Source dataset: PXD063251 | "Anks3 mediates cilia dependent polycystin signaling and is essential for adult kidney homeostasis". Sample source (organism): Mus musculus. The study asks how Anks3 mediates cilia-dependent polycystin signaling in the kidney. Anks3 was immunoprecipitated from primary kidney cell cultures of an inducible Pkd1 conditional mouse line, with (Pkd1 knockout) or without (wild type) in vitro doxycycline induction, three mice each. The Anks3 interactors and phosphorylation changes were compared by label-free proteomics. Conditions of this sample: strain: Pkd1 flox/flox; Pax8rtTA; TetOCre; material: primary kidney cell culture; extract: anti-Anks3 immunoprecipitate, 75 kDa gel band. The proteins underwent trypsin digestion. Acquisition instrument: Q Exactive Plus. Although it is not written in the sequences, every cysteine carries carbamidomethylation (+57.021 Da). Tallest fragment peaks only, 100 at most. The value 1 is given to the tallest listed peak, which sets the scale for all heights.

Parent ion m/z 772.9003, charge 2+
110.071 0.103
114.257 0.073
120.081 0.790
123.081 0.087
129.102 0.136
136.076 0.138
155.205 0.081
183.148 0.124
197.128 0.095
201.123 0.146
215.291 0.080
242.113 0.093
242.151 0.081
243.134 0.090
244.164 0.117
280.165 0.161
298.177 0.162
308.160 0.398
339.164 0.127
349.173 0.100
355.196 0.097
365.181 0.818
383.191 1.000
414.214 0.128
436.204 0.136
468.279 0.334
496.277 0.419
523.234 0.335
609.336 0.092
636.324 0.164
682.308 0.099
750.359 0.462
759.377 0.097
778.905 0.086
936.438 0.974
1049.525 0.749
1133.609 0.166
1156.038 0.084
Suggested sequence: [-17.0265]-QITGLLWNLSSSDK (very high, 99%)
Elemental formula: C69H109N17O23 | Cleavages seen: 8 of 13 | From protein: Plakophilin-2 (Pkp2, Q9CQ73) | Position in protein: 415-428 | Precursor neutral mass: 1543.786 Da | Residues the ladder does not order: Q1-G4, S12-K14
Annotated peaks:
m/z 349.173: y3
m/z 436.204: y4
m/z 523.234: y5
m/z 636.324: y6
m/z 750.359: y7
m/z 936.438: y8
m/z 1049.525: y9
m/z 383.191: b4
m/z 496.277: b5
m/z 129.102: y1-18
m/z 308.160: b3-18
m/z 365.181: b4-18
m/z 197.128: a2
m/z 298.177: a3
m/z 355.196: a4
m/z 468.279: a5
m/z 201.123: internal LS
m/z 414.214: internal LWN